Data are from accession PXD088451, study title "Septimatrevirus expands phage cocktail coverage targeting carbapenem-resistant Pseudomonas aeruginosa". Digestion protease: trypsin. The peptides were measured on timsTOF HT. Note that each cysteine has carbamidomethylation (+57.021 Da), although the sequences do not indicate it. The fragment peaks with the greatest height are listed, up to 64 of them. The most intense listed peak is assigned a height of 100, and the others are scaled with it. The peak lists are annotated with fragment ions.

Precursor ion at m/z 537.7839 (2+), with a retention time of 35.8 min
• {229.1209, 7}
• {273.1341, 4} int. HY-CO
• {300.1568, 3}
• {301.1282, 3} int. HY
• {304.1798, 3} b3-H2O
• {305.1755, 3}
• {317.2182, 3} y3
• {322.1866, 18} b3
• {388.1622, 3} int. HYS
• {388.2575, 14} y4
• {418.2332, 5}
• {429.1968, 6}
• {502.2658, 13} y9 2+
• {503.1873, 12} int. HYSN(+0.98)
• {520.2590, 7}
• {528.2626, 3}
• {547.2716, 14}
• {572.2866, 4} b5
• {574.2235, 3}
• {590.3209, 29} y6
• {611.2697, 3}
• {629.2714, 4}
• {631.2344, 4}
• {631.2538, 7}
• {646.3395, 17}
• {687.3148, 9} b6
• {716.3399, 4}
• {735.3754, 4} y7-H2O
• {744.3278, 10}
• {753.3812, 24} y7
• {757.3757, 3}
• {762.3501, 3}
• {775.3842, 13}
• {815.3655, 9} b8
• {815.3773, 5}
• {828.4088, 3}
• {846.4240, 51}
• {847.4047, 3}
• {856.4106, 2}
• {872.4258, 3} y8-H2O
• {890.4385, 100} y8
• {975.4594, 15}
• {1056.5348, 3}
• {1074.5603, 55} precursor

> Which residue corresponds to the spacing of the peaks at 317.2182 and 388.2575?
The match is alanine (A): gap 71.0393, residue mass 71.0371.

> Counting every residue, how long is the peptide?
10 residues.

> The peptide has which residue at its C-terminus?
It is lysine (K).

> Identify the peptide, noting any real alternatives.
1. AIHYSN(+0.98)AGLK, confident, 99%